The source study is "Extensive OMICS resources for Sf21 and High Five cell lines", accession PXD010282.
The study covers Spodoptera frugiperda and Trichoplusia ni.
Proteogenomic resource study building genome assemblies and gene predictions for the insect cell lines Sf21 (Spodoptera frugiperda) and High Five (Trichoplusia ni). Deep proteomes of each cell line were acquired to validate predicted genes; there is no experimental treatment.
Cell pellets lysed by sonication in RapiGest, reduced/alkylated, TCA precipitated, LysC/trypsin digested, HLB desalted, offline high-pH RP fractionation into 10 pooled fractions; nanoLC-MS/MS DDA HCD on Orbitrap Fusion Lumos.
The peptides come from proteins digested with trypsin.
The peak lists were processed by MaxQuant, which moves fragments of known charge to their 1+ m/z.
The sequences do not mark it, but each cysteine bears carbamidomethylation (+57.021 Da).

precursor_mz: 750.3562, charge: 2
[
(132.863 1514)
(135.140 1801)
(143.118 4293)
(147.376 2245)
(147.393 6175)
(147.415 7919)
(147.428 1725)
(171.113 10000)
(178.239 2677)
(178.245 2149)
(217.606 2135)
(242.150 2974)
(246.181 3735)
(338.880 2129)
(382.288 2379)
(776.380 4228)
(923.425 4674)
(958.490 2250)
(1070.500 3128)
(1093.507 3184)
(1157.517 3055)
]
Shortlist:
1. VAATSFM[Oxidation]ATNEDVK (confident, 99%)
PTMs: oxidation on M7; Formula: C63H102N16O24S; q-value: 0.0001; Observed mass: 1498.698 Da; Order not fixed by the main ion series: V1-A2, S5-M7, A8-D12, V13-K14
Peak labels:
m/z 143.118: a(2)
m/z 171.113: b(2)
m/z 242.150: b(3)
m/z 246.181: y(2)
m/z 776.380: y(7)
m/z 1157.517: y(10)